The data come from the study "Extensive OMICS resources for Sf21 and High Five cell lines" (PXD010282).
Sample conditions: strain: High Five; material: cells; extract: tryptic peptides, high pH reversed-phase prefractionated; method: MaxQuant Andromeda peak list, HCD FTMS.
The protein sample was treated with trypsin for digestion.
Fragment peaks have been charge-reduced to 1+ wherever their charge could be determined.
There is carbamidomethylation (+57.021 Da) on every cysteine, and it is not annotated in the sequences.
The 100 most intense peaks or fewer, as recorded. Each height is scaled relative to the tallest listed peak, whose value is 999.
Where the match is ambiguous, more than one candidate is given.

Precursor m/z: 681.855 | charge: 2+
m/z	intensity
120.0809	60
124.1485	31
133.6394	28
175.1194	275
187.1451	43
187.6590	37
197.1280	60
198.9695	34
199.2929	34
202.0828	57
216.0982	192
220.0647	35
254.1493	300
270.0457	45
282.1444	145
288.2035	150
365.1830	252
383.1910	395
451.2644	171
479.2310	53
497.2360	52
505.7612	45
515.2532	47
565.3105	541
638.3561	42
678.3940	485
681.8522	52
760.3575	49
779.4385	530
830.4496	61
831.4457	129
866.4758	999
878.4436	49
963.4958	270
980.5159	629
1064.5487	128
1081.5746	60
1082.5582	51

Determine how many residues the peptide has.
12 residues.

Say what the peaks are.
y7 866.4758
y8 980.5159
y4 565.3105
y6 779.4385
y5 678.3940
b4 383.1910
a3 254.1493
y1 175.1194
y8-NH3 963.4958
b4-H2O 365.1830
int. TN 216.0982
y3 451.2644
y2 288.2035
b3 282.1444
y9-NH3 1064.5487
y9 1081.5746
int. NS 202.0828
b5-H2O 479.2310
b5 497.2360
parent 2+ 681.8522

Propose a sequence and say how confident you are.
(-17.03)-QGITNSTLNYLR
Certainty: confident, 99%

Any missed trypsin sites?
None present.

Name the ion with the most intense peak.
m/z 866.4758 is identified as y7, representing the last 7 residues (STLNYLR), charge 1+.

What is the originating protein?
LIM domain-binding protein 2 isoform X1 (LOC118279014, A0A9R0F5A5, Spodoptera frugiperda), residues 313 to 324; it is shared, with other genes numbering 3.

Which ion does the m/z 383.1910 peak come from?
The m/z 383.1910 peak is b4, meaning the first 4 residues (QGIT), charge 1+.